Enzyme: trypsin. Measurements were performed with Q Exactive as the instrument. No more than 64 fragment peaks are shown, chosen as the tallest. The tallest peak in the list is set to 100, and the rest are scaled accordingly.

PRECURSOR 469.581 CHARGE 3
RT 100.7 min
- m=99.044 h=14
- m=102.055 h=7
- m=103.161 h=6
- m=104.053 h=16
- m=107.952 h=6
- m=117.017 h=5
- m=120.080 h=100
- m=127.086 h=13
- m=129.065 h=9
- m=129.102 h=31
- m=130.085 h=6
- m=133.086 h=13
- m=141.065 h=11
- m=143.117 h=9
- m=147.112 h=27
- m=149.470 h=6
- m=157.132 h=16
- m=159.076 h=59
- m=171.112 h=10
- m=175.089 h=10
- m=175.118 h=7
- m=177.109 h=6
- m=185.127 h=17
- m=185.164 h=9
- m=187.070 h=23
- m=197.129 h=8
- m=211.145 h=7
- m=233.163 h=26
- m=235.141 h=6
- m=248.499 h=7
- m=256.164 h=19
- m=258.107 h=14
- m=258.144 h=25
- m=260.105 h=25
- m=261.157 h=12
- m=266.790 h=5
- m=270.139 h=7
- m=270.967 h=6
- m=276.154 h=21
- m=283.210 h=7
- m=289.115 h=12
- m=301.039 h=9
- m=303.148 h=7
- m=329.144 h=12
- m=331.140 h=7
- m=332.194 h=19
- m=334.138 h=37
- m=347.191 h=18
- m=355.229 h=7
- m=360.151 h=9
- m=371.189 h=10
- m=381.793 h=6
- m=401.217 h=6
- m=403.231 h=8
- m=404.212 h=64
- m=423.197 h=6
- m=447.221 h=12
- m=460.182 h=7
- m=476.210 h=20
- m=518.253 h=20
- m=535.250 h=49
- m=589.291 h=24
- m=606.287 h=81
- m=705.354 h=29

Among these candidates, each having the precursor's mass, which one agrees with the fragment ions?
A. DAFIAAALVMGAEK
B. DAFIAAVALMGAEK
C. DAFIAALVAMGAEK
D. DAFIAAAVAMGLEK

C. Per candidate, the matched b and y ions number 10 for A, 10 for B, 12 for C and 7 for D.

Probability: 99%
Ions assigned: 102.055 is imm(E), 104.053 is imm(M), 120.080 is imm(F), 129.065 is int. GA, 129.102 is y1-H2O, 130.085 is y1-NH3, 143.117 is int. VA-CO, 147.112 is y1, 157.132 is int. IA-CO, 159.076 is a2, 171.112 is int. VA, 185.127 is int. IA, 187.070 is b2, 233.163 is int. FI-CO, 256.164 is int. IAA, 258.107 is int. GAE, 258.144 is y2-H2O, 260.105 is int. AMG, 261.157 is int. FI, 276.154 is y2, 331.140 is int. AMGA, 332.194 is int. AFI, 334.138 is b3, 347.191 is y3, 355.229 is int. AALV, 403.231 is int. AFIA, 404.212 is y4, 447.221 is b4, 518.253 is b5, 535.250 is y5, 589.291 is b6, 606.287 is y6, 705.354 is y7